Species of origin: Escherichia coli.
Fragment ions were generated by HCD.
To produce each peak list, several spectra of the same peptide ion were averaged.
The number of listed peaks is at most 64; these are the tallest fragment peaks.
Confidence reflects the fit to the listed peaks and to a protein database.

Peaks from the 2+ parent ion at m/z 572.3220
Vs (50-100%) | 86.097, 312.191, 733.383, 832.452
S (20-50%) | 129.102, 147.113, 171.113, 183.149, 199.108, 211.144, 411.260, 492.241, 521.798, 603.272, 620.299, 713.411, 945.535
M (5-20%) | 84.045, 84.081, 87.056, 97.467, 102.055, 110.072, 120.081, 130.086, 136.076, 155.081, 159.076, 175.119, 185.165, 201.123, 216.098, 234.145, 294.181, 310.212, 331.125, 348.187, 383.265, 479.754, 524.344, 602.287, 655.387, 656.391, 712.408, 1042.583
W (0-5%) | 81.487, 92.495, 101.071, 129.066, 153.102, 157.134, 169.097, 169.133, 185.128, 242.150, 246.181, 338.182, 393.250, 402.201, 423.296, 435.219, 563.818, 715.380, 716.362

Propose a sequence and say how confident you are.
TPLVIQGSNSK [99%]

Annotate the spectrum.
84.045 Imm-Q-NH3
84.081 Imm-K-NH3
86.097 Imm-L/I
87.056 Imm-N
101.071 Imm-Q
129.102 y(1)-H2O
130.086 y(1)-NH3
147.113 y(1)
171.113 a(2)
183.149 internal PL-CO
199.108 b(2)
211.144 internal PL
234.145 y(2)
242.150 internal IQ
294.181 b(3)-H2O
310.212 internal PLV
312.191 b(3)
348.187 y(3)
383.265 a(4)
393.250 b(4)-H2O
411.260 b(4)
423.296 internal PLVI
435.219 y(4)
492.241 y(5)
521.798 y(10)²⁺
524.344 b(5)
602.287 y(6)-H2O
603.272 y(6)-NH3
620.299 y(6)
716.362 y(7)-NH3
733.383 y(7)
832.452 y(8)
945.535 y(9)
1042.583 y(10)

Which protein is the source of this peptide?
Glycolate oxidase subunit GlcE (glcE, P52073), residues 23 to 33.

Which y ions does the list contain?
y1, y2, y3, y4, y5, y6, y7, y8, y9 and y10.

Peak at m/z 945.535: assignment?
The ion at m/z 945.535 is y(9), corresponding to the last 9 residues (LVIQGSNSK), charge 1+.